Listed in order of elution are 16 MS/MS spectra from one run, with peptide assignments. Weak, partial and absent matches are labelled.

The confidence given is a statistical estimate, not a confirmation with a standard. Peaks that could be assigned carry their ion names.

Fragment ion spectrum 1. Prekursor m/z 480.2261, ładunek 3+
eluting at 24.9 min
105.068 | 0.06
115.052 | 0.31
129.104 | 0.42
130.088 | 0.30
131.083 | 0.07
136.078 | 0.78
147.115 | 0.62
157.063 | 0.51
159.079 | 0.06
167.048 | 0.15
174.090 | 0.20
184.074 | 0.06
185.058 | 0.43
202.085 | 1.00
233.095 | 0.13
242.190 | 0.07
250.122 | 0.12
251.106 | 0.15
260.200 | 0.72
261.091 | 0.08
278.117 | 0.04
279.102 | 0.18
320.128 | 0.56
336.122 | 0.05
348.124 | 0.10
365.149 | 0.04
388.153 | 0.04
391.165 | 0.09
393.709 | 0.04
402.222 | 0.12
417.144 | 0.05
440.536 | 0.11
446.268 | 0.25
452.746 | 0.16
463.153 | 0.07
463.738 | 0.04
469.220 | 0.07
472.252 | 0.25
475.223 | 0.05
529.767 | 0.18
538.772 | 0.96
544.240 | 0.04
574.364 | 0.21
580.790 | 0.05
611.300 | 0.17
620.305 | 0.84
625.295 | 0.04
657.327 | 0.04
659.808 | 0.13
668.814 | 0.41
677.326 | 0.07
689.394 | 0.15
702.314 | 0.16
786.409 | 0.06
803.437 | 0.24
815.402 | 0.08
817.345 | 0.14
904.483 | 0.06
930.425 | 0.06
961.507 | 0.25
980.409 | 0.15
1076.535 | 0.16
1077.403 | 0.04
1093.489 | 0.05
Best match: unassigned

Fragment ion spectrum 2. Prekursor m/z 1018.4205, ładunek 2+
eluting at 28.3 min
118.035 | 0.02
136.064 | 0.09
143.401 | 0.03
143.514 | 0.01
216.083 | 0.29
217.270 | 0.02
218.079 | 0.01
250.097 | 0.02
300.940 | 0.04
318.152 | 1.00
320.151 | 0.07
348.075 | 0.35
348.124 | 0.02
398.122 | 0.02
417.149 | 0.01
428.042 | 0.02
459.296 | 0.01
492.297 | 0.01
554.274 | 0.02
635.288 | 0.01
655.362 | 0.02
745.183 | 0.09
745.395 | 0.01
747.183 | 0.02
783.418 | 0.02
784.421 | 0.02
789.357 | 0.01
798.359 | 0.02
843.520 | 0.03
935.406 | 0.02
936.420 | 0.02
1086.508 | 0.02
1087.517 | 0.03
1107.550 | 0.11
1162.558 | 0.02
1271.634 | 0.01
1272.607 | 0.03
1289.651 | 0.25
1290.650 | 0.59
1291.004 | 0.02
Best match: none found

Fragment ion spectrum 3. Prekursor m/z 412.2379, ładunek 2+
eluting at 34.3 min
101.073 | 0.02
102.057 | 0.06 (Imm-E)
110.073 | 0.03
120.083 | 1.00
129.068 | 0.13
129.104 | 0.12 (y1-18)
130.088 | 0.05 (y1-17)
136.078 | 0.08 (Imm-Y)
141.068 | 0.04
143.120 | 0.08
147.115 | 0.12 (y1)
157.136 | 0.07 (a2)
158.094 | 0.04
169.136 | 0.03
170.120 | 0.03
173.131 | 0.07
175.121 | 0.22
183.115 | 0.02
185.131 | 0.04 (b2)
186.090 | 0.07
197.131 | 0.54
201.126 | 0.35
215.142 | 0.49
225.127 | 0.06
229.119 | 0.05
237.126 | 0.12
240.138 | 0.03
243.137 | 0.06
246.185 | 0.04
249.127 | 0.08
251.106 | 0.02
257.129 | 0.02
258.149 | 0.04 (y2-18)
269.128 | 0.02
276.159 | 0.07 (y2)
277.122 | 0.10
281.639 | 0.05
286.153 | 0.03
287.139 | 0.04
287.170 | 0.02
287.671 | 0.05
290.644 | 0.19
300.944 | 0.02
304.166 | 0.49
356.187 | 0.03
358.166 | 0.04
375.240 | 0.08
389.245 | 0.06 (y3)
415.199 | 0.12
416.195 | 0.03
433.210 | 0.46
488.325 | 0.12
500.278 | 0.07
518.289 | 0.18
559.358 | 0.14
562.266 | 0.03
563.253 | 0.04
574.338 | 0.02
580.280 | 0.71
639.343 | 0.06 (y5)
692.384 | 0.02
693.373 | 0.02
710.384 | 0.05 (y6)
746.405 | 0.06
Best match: LASYLEK (0.75); else another sequence or form (0.25)

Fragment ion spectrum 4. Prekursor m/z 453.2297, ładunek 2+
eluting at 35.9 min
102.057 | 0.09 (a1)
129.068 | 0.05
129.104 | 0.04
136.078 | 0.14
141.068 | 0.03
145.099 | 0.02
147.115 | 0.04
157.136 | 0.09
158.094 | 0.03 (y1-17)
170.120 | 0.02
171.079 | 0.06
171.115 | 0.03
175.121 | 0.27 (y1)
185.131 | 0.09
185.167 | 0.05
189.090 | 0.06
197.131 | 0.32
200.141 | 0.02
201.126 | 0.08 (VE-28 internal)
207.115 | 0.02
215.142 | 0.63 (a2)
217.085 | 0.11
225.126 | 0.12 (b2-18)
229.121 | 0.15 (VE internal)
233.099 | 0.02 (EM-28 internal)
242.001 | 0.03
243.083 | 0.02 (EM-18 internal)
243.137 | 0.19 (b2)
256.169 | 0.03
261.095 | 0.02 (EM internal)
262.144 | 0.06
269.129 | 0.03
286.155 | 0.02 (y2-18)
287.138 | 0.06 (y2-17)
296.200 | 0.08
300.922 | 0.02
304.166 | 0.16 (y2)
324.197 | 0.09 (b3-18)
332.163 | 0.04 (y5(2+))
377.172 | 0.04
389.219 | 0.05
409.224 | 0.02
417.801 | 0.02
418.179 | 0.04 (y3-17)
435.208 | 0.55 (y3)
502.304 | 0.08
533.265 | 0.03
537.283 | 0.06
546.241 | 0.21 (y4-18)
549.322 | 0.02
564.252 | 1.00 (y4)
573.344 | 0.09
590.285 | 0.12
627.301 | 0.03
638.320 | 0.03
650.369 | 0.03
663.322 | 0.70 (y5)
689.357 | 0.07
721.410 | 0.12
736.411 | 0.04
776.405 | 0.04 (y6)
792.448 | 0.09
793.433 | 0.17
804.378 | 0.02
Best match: ELVEMER (0.98)
Calculated monoisotopic mass: 904.4324 Da; Bond coverage: 6 of 6; Stretches of unproven order: none
Apparently also in the isolation window: IAAIQYAR (2+), giving b2 185.131, b3 256.169, y3 409.224, y4 537.283, y5 650.369, y6 721.410, y7 792.448

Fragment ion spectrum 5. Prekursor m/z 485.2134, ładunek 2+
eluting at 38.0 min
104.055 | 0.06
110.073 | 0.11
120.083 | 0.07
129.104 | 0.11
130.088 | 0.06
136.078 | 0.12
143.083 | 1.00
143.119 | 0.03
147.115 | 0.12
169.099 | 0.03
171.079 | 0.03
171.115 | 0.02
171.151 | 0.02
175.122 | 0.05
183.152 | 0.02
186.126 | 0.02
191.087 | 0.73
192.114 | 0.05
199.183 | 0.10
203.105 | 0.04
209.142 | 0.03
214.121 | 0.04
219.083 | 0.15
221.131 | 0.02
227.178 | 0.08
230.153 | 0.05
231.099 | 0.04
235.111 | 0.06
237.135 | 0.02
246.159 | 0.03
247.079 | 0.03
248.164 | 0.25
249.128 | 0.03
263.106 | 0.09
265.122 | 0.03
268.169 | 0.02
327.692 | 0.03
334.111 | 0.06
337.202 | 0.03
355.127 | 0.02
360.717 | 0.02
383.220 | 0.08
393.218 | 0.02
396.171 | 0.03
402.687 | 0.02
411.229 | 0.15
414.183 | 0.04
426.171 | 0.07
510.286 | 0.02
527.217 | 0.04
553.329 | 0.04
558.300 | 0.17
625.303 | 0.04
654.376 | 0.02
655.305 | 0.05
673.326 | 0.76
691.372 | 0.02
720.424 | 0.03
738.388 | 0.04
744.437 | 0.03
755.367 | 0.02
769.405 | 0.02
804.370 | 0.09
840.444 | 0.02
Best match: unidentified

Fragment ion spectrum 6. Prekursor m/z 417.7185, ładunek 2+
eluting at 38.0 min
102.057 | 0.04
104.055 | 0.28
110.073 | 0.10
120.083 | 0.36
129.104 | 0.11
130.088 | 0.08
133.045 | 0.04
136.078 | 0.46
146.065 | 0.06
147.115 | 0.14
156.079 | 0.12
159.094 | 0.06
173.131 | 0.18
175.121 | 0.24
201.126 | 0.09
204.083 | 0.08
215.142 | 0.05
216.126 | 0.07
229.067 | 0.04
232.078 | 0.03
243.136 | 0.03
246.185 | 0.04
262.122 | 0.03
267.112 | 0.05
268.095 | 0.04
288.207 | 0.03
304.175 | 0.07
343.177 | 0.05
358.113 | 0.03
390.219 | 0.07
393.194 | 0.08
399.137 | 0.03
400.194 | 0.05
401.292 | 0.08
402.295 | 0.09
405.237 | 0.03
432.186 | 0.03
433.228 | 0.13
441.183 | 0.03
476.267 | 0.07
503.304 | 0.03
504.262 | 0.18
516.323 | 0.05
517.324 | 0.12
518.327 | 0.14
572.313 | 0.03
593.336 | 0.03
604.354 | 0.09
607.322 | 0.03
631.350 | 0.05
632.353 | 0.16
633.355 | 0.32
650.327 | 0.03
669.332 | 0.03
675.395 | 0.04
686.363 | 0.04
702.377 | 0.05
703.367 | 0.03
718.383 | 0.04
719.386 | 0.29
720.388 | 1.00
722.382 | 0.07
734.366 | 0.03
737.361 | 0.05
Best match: not identified

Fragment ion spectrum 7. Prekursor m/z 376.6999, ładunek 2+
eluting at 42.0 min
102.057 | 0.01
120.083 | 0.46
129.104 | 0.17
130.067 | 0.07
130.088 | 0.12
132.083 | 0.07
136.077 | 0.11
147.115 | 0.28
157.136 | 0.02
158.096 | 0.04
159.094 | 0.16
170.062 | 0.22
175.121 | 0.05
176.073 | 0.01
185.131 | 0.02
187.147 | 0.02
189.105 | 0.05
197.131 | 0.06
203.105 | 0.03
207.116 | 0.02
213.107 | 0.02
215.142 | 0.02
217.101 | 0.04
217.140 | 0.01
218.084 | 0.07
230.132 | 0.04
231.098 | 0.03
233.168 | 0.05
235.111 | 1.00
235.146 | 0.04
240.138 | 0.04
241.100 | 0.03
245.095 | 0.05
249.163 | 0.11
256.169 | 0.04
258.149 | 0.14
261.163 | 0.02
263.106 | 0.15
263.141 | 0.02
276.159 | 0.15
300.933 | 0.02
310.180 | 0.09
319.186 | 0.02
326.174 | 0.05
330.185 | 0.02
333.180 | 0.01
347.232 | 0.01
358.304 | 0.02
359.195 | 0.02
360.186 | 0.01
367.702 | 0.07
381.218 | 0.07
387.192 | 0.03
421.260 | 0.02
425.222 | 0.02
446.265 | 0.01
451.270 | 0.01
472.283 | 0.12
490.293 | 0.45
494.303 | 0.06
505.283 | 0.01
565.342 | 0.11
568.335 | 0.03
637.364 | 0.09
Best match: no confident match

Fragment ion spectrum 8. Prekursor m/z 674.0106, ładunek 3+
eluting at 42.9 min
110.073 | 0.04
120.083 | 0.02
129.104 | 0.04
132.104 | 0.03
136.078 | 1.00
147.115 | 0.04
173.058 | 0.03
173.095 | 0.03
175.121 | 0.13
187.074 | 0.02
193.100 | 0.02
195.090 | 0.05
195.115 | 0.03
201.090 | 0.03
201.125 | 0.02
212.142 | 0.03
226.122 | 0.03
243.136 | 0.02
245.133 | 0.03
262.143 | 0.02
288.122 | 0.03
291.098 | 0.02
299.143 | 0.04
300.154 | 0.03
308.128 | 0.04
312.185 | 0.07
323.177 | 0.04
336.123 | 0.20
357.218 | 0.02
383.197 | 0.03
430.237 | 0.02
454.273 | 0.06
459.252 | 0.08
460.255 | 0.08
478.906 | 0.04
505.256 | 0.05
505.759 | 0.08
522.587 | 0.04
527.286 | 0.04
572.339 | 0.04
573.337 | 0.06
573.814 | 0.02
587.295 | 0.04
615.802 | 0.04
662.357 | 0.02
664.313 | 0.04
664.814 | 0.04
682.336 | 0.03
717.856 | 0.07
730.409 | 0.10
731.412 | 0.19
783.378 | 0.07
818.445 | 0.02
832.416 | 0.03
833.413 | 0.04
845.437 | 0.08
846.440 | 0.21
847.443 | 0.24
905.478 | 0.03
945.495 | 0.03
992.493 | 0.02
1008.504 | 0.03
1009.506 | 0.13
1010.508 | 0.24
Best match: no reliable match

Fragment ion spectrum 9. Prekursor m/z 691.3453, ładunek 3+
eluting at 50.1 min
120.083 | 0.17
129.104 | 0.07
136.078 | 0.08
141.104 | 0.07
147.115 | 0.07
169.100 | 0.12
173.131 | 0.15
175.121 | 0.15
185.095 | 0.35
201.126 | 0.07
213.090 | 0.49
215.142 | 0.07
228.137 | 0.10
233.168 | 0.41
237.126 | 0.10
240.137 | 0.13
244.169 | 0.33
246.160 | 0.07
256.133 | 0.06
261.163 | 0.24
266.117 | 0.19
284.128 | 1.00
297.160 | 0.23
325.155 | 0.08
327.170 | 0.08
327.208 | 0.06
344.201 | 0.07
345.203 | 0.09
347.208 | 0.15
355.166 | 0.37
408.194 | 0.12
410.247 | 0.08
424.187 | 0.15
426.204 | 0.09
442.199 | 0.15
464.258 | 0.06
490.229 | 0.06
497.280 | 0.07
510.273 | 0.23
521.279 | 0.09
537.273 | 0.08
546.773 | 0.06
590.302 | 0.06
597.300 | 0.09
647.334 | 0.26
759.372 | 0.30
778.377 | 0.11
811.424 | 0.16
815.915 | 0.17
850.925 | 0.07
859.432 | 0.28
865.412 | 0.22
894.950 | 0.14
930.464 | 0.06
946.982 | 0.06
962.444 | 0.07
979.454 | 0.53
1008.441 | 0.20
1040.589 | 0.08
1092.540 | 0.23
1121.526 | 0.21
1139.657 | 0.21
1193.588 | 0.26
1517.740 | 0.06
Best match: unidentified

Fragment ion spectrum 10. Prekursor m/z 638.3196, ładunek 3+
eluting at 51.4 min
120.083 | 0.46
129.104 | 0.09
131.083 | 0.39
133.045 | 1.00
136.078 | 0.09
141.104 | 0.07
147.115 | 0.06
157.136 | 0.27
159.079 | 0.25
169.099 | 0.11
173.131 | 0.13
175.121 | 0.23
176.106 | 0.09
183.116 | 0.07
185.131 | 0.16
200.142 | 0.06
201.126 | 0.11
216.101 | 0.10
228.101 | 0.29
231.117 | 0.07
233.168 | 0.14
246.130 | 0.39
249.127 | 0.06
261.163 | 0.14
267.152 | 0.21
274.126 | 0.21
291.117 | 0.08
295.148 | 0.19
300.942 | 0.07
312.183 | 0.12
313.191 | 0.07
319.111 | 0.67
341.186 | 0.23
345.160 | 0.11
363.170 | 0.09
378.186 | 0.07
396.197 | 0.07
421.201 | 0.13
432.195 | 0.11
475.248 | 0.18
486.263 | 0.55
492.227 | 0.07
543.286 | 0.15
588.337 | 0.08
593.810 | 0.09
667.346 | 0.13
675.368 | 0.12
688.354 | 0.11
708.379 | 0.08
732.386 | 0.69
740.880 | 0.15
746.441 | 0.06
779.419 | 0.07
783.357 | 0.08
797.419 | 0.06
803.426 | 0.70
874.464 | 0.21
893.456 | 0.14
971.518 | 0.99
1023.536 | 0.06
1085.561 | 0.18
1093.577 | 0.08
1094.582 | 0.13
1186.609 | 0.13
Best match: unassigned

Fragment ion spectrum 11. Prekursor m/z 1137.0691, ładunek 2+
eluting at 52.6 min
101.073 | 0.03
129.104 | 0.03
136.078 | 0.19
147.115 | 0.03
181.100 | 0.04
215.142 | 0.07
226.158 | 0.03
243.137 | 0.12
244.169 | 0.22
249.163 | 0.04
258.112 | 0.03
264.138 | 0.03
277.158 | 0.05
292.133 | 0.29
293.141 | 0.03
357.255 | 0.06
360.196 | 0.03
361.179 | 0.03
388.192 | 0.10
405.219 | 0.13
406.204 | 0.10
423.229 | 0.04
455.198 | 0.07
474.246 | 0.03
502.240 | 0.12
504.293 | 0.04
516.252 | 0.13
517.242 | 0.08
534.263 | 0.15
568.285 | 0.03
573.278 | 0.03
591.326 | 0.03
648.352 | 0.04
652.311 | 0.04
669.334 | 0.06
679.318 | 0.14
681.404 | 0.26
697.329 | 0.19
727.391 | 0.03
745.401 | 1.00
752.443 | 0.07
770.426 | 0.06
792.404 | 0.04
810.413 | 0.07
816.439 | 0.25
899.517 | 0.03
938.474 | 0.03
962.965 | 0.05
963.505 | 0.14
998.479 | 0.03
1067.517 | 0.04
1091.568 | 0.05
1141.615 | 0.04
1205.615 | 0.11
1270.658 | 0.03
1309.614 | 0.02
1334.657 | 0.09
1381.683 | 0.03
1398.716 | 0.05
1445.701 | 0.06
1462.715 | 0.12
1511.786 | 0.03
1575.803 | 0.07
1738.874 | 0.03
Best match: not identified

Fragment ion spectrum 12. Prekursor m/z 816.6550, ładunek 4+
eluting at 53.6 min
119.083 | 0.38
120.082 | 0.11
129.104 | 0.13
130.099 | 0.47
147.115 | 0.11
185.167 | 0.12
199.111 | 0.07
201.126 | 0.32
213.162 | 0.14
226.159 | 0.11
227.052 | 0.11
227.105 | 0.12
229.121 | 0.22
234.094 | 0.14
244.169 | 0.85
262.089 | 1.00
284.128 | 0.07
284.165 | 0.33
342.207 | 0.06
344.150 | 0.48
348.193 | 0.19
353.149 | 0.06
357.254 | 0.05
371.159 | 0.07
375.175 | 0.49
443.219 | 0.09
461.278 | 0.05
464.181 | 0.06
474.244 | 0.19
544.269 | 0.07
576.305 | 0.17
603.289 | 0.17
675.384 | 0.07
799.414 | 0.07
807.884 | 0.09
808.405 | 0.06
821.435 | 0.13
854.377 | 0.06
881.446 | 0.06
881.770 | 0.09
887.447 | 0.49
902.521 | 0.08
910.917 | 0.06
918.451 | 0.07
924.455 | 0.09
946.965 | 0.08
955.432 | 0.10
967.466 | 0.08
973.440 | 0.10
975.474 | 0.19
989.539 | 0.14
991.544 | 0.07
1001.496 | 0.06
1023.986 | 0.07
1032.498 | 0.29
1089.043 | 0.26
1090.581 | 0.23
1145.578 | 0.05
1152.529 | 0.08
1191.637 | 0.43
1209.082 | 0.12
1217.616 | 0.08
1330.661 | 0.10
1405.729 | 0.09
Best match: not identified

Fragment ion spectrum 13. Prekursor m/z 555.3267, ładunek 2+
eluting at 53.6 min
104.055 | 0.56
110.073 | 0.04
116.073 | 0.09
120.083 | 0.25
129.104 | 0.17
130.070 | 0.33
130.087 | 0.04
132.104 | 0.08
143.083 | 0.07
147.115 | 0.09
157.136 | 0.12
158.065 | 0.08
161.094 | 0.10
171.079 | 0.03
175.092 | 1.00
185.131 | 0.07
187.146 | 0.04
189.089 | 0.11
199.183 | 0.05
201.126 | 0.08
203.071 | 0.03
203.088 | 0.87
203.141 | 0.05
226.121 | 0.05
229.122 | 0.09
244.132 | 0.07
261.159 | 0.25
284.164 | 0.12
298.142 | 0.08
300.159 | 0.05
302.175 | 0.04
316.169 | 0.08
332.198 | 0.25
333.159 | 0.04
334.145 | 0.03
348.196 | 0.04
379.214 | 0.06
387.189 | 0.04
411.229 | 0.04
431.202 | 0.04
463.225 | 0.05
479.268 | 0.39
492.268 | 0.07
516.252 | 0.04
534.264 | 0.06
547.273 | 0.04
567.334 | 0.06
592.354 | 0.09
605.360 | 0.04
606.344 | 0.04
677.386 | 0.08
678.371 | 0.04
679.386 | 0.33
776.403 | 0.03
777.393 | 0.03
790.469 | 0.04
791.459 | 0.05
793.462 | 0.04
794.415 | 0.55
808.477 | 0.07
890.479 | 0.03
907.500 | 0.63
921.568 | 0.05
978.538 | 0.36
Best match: not identified

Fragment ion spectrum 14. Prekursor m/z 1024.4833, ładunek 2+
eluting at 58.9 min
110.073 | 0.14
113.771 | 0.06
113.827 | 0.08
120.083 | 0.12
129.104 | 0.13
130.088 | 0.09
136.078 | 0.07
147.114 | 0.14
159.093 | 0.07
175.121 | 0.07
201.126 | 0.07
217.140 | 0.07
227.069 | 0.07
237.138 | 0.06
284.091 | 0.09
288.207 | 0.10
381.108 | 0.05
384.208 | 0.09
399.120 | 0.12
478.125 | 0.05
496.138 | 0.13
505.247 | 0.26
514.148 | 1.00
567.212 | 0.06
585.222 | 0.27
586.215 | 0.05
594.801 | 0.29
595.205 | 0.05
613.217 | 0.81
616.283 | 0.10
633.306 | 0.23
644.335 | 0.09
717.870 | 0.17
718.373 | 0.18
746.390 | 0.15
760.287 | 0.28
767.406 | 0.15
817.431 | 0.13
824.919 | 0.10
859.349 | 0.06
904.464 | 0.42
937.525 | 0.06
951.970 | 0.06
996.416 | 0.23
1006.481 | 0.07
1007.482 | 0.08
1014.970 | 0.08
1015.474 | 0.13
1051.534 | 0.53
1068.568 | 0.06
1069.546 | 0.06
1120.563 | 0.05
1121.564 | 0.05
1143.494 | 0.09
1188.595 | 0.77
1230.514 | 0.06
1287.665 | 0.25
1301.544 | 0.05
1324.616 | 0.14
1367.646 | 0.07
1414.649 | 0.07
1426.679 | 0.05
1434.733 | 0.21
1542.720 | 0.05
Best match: unknown

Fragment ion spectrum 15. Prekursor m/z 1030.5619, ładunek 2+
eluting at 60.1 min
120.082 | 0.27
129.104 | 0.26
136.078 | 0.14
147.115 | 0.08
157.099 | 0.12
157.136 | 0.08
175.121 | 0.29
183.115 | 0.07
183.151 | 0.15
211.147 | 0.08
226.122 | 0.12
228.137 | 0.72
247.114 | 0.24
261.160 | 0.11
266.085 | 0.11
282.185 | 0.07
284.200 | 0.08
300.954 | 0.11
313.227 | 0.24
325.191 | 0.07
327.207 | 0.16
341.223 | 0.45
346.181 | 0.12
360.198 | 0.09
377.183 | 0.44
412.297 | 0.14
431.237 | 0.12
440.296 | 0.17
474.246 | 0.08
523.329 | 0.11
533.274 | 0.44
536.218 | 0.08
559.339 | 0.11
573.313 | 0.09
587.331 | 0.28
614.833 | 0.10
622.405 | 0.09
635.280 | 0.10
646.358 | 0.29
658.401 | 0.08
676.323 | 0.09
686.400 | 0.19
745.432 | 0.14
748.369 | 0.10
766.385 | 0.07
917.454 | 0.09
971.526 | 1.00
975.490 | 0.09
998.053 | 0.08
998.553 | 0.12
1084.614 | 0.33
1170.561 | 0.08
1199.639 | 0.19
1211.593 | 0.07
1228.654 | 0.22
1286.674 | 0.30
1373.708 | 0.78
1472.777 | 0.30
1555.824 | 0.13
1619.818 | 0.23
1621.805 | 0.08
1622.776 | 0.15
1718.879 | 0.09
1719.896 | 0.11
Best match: no reliable match

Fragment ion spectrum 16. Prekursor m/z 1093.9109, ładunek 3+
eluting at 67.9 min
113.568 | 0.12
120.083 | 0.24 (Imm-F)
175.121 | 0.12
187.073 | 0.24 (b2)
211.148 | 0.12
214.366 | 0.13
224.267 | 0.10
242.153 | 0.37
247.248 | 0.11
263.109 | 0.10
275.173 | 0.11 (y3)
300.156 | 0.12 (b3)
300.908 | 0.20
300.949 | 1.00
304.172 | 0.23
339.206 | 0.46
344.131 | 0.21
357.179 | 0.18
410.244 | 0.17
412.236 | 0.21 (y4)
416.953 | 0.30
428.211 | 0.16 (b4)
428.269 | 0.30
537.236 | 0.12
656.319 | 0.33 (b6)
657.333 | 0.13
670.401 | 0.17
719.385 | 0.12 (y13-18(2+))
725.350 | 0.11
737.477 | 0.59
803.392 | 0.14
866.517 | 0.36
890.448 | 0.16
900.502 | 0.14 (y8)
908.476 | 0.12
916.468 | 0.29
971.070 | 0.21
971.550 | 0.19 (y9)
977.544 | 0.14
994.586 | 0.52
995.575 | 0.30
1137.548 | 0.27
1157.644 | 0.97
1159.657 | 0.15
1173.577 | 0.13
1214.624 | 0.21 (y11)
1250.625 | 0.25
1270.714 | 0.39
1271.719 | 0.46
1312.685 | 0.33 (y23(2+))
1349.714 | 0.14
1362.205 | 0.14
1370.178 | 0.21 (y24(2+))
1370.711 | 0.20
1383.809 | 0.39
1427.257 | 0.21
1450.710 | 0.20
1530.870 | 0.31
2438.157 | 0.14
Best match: GEIQLDPFITHTLPFDQINEAFDLLHAGK (0.90)
Calculated monoisotopic mass: 3278.6612 Da; Bond coverage: 10 of 28; Stretches of unproven order: G1-E2, P7-I18, N19-E20, F22-L25, A27-K29

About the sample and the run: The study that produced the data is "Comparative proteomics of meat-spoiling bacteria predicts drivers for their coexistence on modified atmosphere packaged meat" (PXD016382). Conditions of this sample: material: bacterial cells; medium: meat simulation medium; time: exponential growth phase. Digestion: trypsin. The instrument was Q Exactive HF-X, and the fragmentation method was HCD.